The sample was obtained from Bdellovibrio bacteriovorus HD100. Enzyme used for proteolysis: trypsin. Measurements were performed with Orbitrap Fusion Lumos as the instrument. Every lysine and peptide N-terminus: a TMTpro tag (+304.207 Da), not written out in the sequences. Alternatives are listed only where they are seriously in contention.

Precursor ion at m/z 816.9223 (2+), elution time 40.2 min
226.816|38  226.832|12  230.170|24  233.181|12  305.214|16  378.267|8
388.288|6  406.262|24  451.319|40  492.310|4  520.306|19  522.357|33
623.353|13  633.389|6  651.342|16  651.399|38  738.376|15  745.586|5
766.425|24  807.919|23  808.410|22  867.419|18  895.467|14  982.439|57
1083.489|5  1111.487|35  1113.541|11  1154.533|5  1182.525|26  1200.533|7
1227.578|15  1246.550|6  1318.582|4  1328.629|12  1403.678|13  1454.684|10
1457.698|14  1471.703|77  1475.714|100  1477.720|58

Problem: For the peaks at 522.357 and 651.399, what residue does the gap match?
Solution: gap=129.042; residue=glutamate (E); residue mass=129.043

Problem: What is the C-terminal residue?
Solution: Lysine, symbol K.

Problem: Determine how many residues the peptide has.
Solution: 9 residues in total.

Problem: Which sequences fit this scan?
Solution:
1) TNMSEDEAK (0.99)

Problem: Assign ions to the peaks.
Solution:
305.214 whole tag
378.267 a1
406.262 b1
451.319 y1
492.310 a2
520.306 b2
522.357 y2
623.353 a3
633.389 y3-H2O
651.342 b3
651.399 y3
738.376 b4
766.425 y4
807.919 prec-H2O 2+
808.410 prec-NH3 2+
867.419 b5
895.467 y5
982.439 b6
1083.489 a7
1111.487 b7
1113.541 y7
1154.533 a8
1182.525 b8
1227.578 y8

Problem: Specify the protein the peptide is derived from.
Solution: Putative arginase (Bd0356, Q6MQV0), residues 106 to 114.